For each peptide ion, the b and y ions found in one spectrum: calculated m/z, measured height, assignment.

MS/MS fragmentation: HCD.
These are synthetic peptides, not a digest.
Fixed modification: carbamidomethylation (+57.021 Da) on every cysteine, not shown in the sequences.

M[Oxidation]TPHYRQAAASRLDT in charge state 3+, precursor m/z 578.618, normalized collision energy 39
120.0655 7 y1
235.0925 5 y2
249.0903 23 b2
346.1431 5 b3
348.1765 1 y3
401.6869 1 b6++
465.7162 2 b7++
501.2347 1 b8++
544.7940 13 y10++
591.3097 12 y5
626.3256 78 y11++
662.3468 21 y6
694.8551 63 y12++
733.3839 18 y7
743.3815 100 y13++
793.9053 5 y14++
804.4210 10 y8
932.4796 9 y9

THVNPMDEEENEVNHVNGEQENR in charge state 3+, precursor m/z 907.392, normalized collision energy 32
175.1190 6 y1
239.1139 100 b2
289.1619 10 y2
338.1823 49 b3
418.2045 4 y3
452.2252 26 b4
541.7523 5 y9++
546.2631 9 y4
598.7738 3 y10++
648.3080 1 y11++
675.3057 2 y5
680.3185 2 b6
712.8293 1 y12++
713.2830 2 b12++
732.3271 14 y6
769.8508 5 y13++
795.3454 3 b7
834.3721 3 y14++
846.3701 39 y7
898.8934 4 y15++
924.3880 3 b8
937.9023 3 b16++
945.4385 24 y8
963.4146 7 y16++
1020.9281 6 y17++
1053.4305 3 b9
1082.4973 15 y9
1086.4484 3 y18++
1134.9747 45 y19++
1182.4731 2 b10
1191.9962 22 y20++
1196.5403 23 y10
1216.5063 1 b21++
1241.5304 14 y21++
1295.6086 8 y11
1424.6512 4 y12
1638.6700 3 b14

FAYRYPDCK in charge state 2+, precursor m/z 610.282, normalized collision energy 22
147.1128 3 y1
219.1128 2 b2
307.1435 100 y2
501.2291 4 y7++
519.2231 7 y4
538.2772 3 b4
701.3406 3 b5
913.4203 99 b7
1001.4509 7 y7
1073.4509 8 b8

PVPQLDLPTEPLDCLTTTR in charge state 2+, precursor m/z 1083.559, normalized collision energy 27
175.1190 2 y1
197.1284 3 b2
276.1666 1 y2
377.2143 1 y3
422.2398 2 b4
478.2620 3 y4
535.3239 4 b5
650.3508 4 b6
702.3454 2 y12++
751.3767 9 y6
758.8875 2 y13++
763.4349 11 b7
866.4036 2 y7
872.9429 1 y15++
985.4986 100 y17++
1035.0328 3 y18++
1076.5405 20 y9
1090.5779 3 b10
1205.5830 3 y10
1306.6307 3 y11
1403.6835 67 y12
1516.7676 11 y13
1631.7946 11 y14
1744.8785 7 y15
1872.9371 1 y16
1969.9899 2 y17

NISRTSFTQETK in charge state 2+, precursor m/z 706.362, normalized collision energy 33
147.1128 66 y1
228.1343 20 b2
248.1605 100 y2
315.1663 16 b3
377.2031 17 y3
471.2674 6 b4
505.2617 8 y4
518.2645 8 b9++
572.3151 7 b5
582.7858 5 b10++
606.3093 12 y5
633.3097 9 b11++
659.3471 10 b6
753.3777 7 y6
806.4155 25 b7
840.4098 7 y7
907.4632 41 b8
1035.5217 46 b9
1164.5643 79 b10
1184.5906 14 y10
1265.6121 25 b11

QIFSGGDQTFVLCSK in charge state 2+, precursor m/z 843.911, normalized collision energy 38
147.1128 18 y1
234.1448 45 y2
242.1499 36 b2
389.2183 12 b3
394.1755 100 y3
507.2596 78 y4
606.3279 31 y5
705.3203 2 b7
753.3964 28 y6
854.4440 15 y7
982.5026 7 y8
1154.5510 3 y10
1211.5725 9 y11
1298.6045 7 y12
1445.6730 5 y13

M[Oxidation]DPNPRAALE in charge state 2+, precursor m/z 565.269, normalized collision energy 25
148.0604 19 y1
261.1445 18 y2
263.0696 67 b2
332.1816 1 y3
360.1224 2 b3
385.7114 1 y7++
399.6818 1 b7++
403.2187 1 y4
434.2378 78 y8++
435.2003 19 b8++
474.1653 9 b4
491.7424 28 b9++
491.7513 28 y9++
559.3198 2 y5
571.2181 1 b5
656.3726 33 y6
727.3192 2 b6
770.4155 6 y7
798.3563 3 b7
867.4683 100 y8
869.3934 23 b8
982.4775 19 b9
982.4952 19 y9

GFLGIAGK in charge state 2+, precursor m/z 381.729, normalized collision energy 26
147.1128 4 y1
194.6314 1 y4++
204.1343 22 y2
205.0972 33 b2
275.1714 37 y3
279.6841 8 y6++
318.1812 3 b3
353.2183 1 y7++
375.2027 2 b4
388.2554 11 y4
445.2769 100 y5
488.2867 1 b5
558.3610 100 y6
616.3453 1 b7